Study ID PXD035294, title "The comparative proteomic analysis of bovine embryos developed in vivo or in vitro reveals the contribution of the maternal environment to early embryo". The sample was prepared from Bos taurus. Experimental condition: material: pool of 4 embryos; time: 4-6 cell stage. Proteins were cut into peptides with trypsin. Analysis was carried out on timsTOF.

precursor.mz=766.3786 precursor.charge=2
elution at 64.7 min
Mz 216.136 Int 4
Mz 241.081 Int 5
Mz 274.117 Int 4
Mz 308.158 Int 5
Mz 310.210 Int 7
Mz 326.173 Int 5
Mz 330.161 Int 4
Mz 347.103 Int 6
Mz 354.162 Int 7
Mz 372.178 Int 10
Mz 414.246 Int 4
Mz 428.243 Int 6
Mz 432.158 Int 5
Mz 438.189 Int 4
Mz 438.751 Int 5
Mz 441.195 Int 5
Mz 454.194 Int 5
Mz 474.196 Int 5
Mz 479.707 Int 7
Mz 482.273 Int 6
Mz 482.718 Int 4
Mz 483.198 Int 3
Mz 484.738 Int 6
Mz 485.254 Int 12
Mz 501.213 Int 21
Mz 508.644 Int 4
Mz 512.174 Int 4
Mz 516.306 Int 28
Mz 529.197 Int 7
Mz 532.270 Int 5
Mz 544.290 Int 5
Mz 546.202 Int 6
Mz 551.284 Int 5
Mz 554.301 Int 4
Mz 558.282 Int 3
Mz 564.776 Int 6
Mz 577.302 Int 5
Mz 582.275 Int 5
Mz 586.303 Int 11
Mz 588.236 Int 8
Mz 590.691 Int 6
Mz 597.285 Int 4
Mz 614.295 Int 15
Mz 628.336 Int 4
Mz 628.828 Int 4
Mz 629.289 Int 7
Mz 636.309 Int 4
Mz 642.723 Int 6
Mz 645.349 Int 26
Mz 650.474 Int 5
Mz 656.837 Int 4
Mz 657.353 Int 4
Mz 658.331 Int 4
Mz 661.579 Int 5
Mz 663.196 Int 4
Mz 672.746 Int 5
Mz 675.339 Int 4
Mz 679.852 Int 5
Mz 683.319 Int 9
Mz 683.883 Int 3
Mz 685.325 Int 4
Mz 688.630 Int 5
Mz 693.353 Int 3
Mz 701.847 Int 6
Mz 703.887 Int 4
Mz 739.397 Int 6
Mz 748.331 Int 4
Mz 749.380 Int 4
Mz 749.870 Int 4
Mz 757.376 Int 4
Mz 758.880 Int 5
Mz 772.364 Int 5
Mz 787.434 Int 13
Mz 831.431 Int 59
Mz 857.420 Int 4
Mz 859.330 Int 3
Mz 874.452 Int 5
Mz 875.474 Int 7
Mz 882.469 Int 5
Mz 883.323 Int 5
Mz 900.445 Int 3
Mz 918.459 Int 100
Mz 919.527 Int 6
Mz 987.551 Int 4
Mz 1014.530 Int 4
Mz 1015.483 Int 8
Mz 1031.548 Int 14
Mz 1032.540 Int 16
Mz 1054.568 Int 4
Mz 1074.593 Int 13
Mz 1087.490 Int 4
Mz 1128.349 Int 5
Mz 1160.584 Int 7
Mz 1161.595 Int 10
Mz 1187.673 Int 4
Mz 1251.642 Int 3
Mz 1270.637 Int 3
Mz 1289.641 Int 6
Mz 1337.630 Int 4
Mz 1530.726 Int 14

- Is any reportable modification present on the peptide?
  Nope.

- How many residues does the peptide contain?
  Peptide length = 13 residues.

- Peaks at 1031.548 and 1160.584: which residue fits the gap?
  Between the peaks lies a gap of 129.036, matching glutamate (E), for which the residue mass is 129.043.

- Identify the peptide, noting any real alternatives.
  * ELEELSWEAQGIK - 99%

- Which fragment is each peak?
  - 274.117: internal SW
- 330.161: internal ELS
- 354.162: b3-H2O
- 372.178: b3
- 428.243: y4-NH3
- 474.196: internal SWEA
- 483.198: b4-H2O
- 485.254: internal LEEL
- 501.213: b4
- 516.306: y5
- 586.303: a5
- 614.295: b5
- 628.336: y6-NH3
- 636.309: y11-H2O++
- 645.349: y6
- 683.319: b6-H2O
- 693.353: y12-NH3++
- 701.847: y12++
- 757.376: prec-H2O++
- 831.431: y7
- 900.445: y8-H2O
- 918.459: y8
- 1014.530: y9-NH3
- 1031.548: y9
- 1087.490: b9
- 1160.584: y10
- 1289.641: y11

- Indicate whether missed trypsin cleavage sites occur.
  Zero.

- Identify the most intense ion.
  The peak at m/z 918.459 comes from y8, that is, the last 8 residues (SWEAQGIK), charge 1+.

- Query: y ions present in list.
  y5, y6, y7, y8, y9, y10, y11 and y12.

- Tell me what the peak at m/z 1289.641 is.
  The identity of the m/z 1289.641 peak is y11: the last 11 residues (EELSWEAQGIK), charge 1+.